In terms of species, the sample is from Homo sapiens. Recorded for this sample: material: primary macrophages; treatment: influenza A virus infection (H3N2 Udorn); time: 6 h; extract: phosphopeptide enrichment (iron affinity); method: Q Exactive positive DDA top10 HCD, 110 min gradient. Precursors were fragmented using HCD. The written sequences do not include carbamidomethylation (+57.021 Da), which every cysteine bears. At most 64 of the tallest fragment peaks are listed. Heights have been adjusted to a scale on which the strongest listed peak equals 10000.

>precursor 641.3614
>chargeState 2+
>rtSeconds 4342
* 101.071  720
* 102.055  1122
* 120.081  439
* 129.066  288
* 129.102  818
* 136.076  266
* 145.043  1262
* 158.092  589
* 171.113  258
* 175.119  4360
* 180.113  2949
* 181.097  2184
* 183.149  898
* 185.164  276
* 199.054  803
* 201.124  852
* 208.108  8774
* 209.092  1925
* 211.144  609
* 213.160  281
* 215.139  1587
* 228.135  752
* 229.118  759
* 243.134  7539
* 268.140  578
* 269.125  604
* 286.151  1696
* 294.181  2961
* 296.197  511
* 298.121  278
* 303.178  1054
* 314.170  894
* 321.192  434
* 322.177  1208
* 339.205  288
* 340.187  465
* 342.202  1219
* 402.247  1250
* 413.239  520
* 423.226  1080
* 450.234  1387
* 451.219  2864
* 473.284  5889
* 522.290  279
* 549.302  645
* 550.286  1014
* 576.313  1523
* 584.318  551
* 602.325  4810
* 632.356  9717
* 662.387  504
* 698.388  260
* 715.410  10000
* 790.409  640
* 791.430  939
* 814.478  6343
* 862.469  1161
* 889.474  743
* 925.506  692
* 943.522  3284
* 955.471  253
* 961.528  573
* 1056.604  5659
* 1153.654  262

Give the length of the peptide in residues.
Length: 11 residues.

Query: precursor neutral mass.
The m/z less the proton mass (1.00728), all multiplied by 2, is 1280.708 Da.

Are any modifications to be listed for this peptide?
The answer is no.

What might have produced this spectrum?
QPLEVLEAVQR (confidence 0.99)

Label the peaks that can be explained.
101.071 (a1); 102.055 (immonium E); 158.092 (y1-NH3); 171.113 (int AV); 175.119 (y1); 183.149 (int PL-CO); 185.164 (int VL-CO); 201.124 (int EV-CO); 208.108 (b2-H2O); 209.092 (b2-NH3); 211.144 (int PL); 213.160 (int VL); 215.139 (int LE-CO); 228.135 (int VQ); 229.118 (int EV); 243.134 (int LE); 286.151 (y2-NH3); 303.178 (y2); 314.170 (int LEA); 321.192 (b3-H2O); 322.177 (b3-NH3); 339.205 (b3); 340.187 (int PLE); 342.202 (int LEV); 402.247 (y3); 413.239 (int VLEA); 450.234 (b4-H2O); 451.219 (b4-NH3); 473.284 (y4); 549.302 (b5-H2O); 550.286 (b5-NH3); 584.318 (y5-H2O); 602.325 (y5); 632.356 (precursor-H2O^2); 662.387 (b6-H2O); 698.388 (y6-NH3); 715.410 (y6); 791.430 (b7-H2O); 814.478 (y7); 862.469 (b8-H2O); 925.506 (y8-H2O); 943.522 (y8); 961.528 (b9-H2O); 1056.604 (y9); 1153.654 (y10)

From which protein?
Ubiquitin-like modifier-activating enzyme 1 (UBA1, P22314), residues 683 to 693.